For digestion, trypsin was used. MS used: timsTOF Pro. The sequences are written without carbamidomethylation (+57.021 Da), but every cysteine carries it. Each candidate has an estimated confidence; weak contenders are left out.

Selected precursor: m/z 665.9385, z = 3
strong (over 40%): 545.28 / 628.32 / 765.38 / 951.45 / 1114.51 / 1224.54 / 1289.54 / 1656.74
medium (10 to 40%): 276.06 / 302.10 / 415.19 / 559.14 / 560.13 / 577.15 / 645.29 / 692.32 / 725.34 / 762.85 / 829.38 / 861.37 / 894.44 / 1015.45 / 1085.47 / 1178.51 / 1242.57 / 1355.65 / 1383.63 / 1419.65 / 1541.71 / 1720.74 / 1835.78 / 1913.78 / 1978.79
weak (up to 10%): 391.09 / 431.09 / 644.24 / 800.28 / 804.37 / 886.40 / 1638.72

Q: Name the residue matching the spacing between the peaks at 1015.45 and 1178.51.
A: Measured gap 163.06 versus residue mass 163.06: a match to tyrosine (Y).

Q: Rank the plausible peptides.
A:
1. CDDGELQYGEHM[Oxidation]PICR: 0.99

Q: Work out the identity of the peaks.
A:
545.28 y4+
1114.51 y9-CH4SO+
1289.54 y10-NH3+
628.32 y5-CH4SO+
1656.74 y14-CH4SO+
951.45 y8-CH4SO+
765.38 y6-CH4SO+
1419.65 y11+
1178.51 y9+
1541.71 y13-CH4SO+
692.32 y5+
1355.65 y11-CH4SO+
829.38 y6+
1242.57 y10-CH4SO+
1720.74 y14+
1015.45 y8+
1835.78 y15+
302.10 DGE internal
559.14 b5-H2O+
276.06 b2+
577.15 b5+
415.19 y6++
391.09 b3+
800.28 b7-H2O+
644.24 b11-NH3++

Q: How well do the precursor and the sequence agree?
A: Against the calculated m/z of 665.9380, the error is +0.8 ppm.

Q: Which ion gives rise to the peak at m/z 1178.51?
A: The ion y9+ accounts for m/z 1178.51: the last 9 residues (YGEHMPICR), charge 1+.

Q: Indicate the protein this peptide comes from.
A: Complement factor H (cfh, Q2L4Q6, Oncorhynchus mykiss), residues 808 to 823; number of other genes with the same peptide: 2.

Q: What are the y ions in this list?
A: y4, y5, y6, y8, y9, y11, y14 and y15.